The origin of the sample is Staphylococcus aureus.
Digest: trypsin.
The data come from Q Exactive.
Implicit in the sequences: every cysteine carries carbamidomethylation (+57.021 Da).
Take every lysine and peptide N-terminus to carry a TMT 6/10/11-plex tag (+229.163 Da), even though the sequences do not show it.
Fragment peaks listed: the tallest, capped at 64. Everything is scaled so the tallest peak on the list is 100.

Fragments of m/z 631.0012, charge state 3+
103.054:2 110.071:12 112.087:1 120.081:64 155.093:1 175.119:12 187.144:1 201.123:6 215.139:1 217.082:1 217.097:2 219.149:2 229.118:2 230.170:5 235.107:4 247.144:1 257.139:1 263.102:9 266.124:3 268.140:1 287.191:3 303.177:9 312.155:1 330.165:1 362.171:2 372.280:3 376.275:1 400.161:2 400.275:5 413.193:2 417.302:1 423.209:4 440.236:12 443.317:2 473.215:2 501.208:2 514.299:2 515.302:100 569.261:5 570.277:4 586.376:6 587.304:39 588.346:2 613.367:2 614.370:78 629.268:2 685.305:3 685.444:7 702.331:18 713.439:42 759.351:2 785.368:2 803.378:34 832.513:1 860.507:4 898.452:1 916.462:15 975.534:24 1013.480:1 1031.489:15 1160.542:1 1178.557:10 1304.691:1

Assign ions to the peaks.
- imm(H), 110.071
- imm(R-NH3), 112.087
- imm(F), 120.081
- y1, 175.119
- IT-CO internal, 187.144
- ID-CO internal, 201.123
- IT internal, 215.139
- TD internal, 217.082
- VF-CO internal, 219.149
- ID internal, 229.118
- intact tag, 230.170
- FD-CO internal, 235.107
- VF internal, 247.144
- FD internal, 263.102
- HQ internal, 266.124
- b1, 287.191
- y2, 303.177
- DIT-H2O internal, 312.155
- DIT internal, 330.165
- VFD internal, 362.171
- a2, 372.280
- DFH internal, 400.161
- b2, 400.275
- FHQ internal, 413.193
- y3-NH3, 423.209
- y3, 440.236
- TDFH internal, 501.208
- b3, 515.302
- y4-NH3, 570.277
- a4, 586.376
- y4, 587.304
- b4, 614.370
- y5-NH3, 685.305
- a5, 685.444
- y5, 702.331
- b5, 713.439
- y6-H2O, 785.368
- y6, 803.378
- a6, 832.513
- b6, 860.507
- y7-H2O, 898.452
- y7, 916.462
- b7, 975.534
- y8-H2O, 1013.480
- y8, 1031.489
- y9-H2O, 1160.542
- y9, 1178.557
- b10, 1304.691

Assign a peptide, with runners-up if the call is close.
GIDVVFDITDFHQR [99%]

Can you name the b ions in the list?
b1, b2, b3, b4, b5, b6, b7 and b10.